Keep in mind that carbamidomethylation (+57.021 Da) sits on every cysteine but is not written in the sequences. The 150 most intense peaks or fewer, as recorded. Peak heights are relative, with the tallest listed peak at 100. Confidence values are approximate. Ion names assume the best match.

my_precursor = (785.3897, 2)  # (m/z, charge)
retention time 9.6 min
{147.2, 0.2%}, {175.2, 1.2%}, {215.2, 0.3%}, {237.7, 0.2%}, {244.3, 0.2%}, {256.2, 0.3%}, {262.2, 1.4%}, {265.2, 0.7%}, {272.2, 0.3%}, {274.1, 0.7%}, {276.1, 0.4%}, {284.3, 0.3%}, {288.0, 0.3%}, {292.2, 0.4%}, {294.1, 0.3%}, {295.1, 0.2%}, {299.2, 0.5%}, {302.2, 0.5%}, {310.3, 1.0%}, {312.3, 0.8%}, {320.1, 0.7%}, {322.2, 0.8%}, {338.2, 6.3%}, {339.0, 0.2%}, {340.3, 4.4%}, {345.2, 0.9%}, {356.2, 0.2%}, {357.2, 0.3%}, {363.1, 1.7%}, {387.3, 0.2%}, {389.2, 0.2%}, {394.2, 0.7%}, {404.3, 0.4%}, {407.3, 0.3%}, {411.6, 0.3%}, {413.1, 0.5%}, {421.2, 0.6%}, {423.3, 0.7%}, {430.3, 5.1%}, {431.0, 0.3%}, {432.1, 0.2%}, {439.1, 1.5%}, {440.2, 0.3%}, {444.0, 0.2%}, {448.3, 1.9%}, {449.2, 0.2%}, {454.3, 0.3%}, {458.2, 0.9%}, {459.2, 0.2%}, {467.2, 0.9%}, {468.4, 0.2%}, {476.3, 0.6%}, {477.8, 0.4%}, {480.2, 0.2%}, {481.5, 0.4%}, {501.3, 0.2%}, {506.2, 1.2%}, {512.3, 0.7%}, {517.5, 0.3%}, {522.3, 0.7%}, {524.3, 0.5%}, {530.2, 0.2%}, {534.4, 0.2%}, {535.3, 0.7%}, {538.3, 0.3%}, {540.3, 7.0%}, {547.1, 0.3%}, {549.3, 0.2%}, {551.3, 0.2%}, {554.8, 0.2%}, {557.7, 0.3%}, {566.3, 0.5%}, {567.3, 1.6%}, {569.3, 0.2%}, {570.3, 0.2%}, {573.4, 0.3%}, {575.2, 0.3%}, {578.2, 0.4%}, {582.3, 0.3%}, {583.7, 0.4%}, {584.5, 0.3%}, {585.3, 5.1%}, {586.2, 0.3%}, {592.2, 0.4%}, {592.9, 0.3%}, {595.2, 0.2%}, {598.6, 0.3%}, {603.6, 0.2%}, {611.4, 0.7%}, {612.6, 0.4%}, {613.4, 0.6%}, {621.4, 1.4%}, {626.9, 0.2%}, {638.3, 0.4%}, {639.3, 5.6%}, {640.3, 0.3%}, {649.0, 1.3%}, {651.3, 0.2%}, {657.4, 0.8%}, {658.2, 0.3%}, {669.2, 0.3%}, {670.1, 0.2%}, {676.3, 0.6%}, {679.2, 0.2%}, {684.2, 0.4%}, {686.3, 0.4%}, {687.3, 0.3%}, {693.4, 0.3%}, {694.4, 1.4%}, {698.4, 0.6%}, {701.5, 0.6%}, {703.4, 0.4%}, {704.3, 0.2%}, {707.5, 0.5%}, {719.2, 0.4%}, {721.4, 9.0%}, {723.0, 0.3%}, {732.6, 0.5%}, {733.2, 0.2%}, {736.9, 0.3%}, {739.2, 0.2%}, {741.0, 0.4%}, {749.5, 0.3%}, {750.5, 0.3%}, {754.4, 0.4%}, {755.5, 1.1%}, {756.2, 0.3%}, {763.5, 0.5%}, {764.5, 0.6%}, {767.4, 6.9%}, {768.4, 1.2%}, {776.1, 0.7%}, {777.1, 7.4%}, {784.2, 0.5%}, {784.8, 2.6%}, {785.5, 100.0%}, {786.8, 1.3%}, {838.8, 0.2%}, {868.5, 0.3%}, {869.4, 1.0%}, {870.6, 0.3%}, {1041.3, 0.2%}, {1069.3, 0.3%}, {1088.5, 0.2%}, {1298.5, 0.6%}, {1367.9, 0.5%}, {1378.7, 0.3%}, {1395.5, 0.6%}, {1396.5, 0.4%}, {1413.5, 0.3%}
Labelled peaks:
175.2  y1 +R
387.3  y3 +LV
501.3  y4 +N
701.5  y6 +AE
621.4  y11++
272.2  b2 +RD
430.3  b4 +GT
869.4  b8
649.0  b12++
256.2  y2-H2O
312.3  b3-NH3
1378.7  b13-NH3
870.6  b8 iso1
Possible sequences:
* RDGTSSQHAENLVR [99%]
PTMs: none
Formula: C62H104N24O24
Calculated monoisotopic mass: 1568.7655 Da
Error: -0.4 ppm
Backbone bonds with an ion: 8 of 13
Source protein: Cytoplasmic dynein 2 intermediate chain 1 (DYNC2I1, Q8WVS4)
Location: 306-319
Order not fixed by the main ion series: R1-D2, S5-H8, A9-E10

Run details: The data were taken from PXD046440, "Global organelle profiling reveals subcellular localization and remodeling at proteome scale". Species listed for the study: Homo sapiens and Human coronavirus OC43. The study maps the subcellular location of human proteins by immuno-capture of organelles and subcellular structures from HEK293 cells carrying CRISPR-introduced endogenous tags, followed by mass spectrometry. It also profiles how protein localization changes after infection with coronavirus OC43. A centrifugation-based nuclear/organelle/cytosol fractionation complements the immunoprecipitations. Enzymatic digestion was performed using trypsin. Acquisition: HCD on Orbitrap Fusion Lumos. Fragment m/z values are accurate only to about 0.5.